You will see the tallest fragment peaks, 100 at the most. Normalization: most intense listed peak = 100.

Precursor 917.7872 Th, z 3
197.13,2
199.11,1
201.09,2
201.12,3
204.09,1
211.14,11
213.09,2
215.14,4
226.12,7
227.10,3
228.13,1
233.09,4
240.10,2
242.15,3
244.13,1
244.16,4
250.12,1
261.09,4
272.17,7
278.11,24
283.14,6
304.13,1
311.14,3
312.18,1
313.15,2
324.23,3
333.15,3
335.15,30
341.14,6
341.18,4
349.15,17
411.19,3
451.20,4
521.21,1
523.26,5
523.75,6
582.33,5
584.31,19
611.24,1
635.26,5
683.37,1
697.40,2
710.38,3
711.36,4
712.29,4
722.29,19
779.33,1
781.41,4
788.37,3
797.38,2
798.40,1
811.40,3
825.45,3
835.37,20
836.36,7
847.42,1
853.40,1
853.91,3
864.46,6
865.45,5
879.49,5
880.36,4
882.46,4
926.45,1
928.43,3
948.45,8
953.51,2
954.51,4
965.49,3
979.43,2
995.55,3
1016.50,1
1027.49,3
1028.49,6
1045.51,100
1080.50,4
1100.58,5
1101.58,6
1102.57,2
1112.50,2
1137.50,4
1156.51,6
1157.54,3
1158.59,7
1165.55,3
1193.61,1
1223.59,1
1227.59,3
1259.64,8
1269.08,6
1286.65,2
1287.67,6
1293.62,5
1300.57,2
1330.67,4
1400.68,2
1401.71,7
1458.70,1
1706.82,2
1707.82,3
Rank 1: YNAFDTPDKLQQATLPILSNADC[+57.0215]R
Confidence in the match: 0.99
Formula: C119H187N33O40S | Calculated monoisotopic mass: 2750.3334 Da | Bond coverage: 15 of 23 | Measured neutral mass: 2750.340 Da
Fragment annotation: int(TL-H2O) (197.13); int(TP) (199.11); int(LS) (201.12); int(LP) (211.14); int(PD) (213.09); int(TL) (215.14); int(LQ) (242.15); int(DK) (244.13); a(2) (250.12); b(2)-NH3 (261.09); b(2) (278.11); int(LPI) (324.23); int(NAF) (333.15); y(2) (335.15); int(PDK) (341.18); b(3) (349.15); y(4) (521.21); y(9) 2+ (523.26); b(5) (611.24); y(5) (635.26); int(PDKLQQ) (710.38); b(6) (712.29); y(6) (722.29); b(14)-H2O 2+ (788.37); b(14) 2+ (797.38); y(7) (835.37); y(8) (948.45); y(9)-H2O (1027.49); y(9)-NH3 (1028.49); y(9) (1045.51); y(10) (1158.59); b(10) (1165.55); y(11) (1259.64); y(12) (1330.67); b(15) (1706.82)

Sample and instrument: The peptides result from digestion with trypsin.